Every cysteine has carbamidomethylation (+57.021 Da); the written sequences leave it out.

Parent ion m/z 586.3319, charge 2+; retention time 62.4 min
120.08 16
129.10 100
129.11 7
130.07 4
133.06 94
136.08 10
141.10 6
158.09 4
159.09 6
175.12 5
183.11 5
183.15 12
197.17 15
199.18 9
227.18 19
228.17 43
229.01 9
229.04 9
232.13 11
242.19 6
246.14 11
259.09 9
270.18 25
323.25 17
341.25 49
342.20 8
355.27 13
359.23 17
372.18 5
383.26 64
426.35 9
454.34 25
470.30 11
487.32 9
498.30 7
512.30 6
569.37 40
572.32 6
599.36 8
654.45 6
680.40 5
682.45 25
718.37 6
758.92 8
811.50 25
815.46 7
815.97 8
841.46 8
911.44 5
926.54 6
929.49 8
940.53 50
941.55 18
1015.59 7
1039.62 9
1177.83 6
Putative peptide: KLVEVIEEVN
Confidence in the match: very high
Alternatives: none close
Chemical formula: C52H90N12O18
Precursor error: -0.3 ppm
Bonds covered: 8 of 9
Source protein: Shootin-1 (SHTN1, A0MZ66)
Protein's organism: Homo sapiens
Explained peaks: y1 +N (133.06), y2 +V (232.13), b2 +KL (242.19), b3 +V (341.25), b4 +E (470.30), b5 +V (569.37), b6 +I (682.45), b7 +E (811.50), b8 +E (940.53), b9 +V (1039.62), b3-H2O (323.25), a6 (654.45), LVE internal (342.20), IEE internal (372.18)

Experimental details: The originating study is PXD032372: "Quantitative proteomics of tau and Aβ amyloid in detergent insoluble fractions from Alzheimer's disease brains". The origin of the sample is Homo sapiens. Conditions of this sample: material: frontal cortex; clinical group: Alzheimer's disease. The sample was digested using Lys-N. The spectra come from Orbitrap Eclipse, and fragmentation was by HCD.